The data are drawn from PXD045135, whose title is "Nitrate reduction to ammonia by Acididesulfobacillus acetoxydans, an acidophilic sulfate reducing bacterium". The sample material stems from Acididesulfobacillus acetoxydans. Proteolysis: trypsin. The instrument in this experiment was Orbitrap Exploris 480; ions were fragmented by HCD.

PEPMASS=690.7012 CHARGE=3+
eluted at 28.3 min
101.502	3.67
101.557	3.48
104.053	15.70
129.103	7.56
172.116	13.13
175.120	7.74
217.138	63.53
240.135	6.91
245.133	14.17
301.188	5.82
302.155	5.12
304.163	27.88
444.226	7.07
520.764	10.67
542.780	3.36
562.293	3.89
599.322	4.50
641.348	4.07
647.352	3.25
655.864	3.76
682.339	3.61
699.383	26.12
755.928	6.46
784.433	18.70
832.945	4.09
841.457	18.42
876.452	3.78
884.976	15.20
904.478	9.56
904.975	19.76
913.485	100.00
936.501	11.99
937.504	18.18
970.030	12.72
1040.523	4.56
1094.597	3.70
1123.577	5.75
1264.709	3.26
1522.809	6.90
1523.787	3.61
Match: MLGSNGISLLHTITGRDER
Match confidence: 99%
Modifications: none
Calculated monoisotopic mass: 2069.0688 Da
Mass error: +6.3 ppm
Intensity explained: 75%
Backbone bonds with an ion: 12 of 18
Taxon: Acididesulfobacillus acetoxydans
Observed mass: 2069.082 Da
Ion assignments: {"y1 +R": 175.120, "y2 +E": 304.163, "y9 2+": 542.780, "y10 2+ +L": 599.322, "y11 2+ +L": 655.864, "y12 2+ +S": 699.383, "y13 2+ +I": 755.928, "y14 2+ +G": 784.433, "y15 2+ +N": 841.457, "y16 2+ +S": 884.976, "y17 2+ +G": 913.485, "y18 2+ +L": 970.030, "b2 +ML": 245.133, "b3 +G": 302.155, "y11-NH3 2+": 647.352, "y15-NH3 2+": 832.945, "y16-NH3 2+": 876.452, "y17-H2O 2+": 904.478, "y17-NH3 2+": 904.975, "a2": 217.138, "imm M": 104.053}